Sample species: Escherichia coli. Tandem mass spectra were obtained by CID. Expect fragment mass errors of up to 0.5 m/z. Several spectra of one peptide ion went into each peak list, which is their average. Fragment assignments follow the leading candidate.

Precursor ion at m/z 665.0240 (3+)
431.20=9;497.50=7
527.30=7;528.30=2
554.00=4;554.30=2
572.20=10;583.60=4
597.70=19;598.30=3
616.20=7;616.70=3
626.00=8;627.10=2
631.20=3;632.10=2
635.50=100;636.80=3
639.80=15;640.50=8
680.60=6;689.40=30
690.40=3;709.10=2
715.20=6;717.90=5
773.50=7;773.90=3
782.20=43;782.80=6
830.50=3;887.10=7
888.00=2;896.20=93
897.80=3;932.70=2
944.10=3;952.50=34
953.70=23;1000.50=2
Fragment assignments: 431.20 = y4 | 616.20 = y6 | 715.20 = y7 | 1000.50 = y10 | 639.80 = b12^2+ | 689.40 = b13^2+ | 717.90 = b14^2+ | 782.20 = b15^2+ | 830.50 = b16^2+ | 896.20 = b17^2+ | 952.50 = b18^2+ | 598.30 = y6-H2O
Peptide matches: {"TNVPHIFAIGDIVGQPMLA": "firm, 99%"}
Modified residues: none; Formula: C91H145N23O25S; Calculated mass: 1992.0503 Da; Intensity explained: 50%; Backbone bonds with an ion: 8 of 18; Protein: Dihydrolipoyl dehydrogenase (lpdA, P0A9P0); Protein's organism: Escherichia coli